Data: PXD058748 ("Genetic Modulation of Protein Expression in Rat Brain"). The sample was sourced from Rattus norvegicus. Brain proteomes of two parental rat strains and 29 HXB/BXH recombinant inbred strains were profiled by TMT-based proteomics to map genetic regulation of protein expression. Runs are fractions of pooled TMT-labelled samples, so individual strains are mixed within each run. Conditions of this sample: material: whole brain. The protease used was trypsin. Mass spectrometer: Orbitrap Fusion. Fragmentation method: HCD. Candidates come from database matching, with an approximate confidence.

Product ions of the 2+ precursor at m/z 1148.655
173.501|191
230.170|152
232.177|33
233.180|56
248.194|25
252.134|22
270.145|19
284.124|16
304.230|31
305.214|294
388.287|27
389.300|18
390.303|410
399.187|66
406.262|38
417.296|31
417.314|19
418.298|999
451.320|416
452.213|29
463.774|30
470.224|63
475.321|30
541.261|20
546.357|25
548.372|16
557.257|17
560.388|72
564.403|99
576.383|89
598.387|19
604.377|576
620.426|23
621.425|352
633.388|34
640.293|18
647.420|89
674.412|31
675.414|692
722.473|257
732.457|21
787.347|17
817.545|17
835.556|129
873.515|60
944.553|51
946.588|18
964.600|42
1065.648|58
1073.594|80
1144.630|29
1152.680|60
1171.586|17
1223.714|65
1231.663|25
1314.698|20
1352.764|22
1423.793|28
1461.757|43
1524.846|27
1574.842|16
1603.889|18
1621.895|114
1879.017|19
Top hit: (+304.21)-IWAPTAEASTELTGLK(+304.21)
ID confidence: 0.99
Molecular formula: C92[13C]14H172N20[15N]4O31
Monoisotopic mass: 2295.2971 Da
Explained intensity: 84%
Cleavages seen: 15 of 15
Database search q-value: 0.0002
Source protein: DDB1- and CUL4-associated factor 8 (Dcaf8, Q5U2M6)
Organism: Rattus norvegicus
Measured neutral mass: 2295.295 Da
Order taken from the database: none
Interpreted peaks: b1 = 418.298; b3 = 675.414; b2 = 604.377; y1 = 451.320; a1 = 390.303; y3 = 621.425; intact tag = 305.214; y4 = 722.473; y5 = 835.556; y13 = 1621.895; y2 = 564.403; a2 = 576.383; a3 = 647.420; b7 = 1073.594; PTAE internal = 399.187; y9 = 1223.714; PTAEA internal = 470.224; y8 = 1152.680; b5 = 873.515; y7 = 1065.648; b6 = 944.553; b11 = 1461.757; y6 = 964.600; b8 = 1144.630; y11 = 1423.793; y12 = 1524.846; b9 = 1231.663; y10 = 1352.764; APT-H2O internal = 252.134; b10-H2O = 1314.698; y15 = 1879.017; APT internal = 270.145; y6-H2O = 946.588; y13-H2O = 1603.889; y5-H2O = 817.545; PTAEAS internal = 557.257; b12 = 1574.842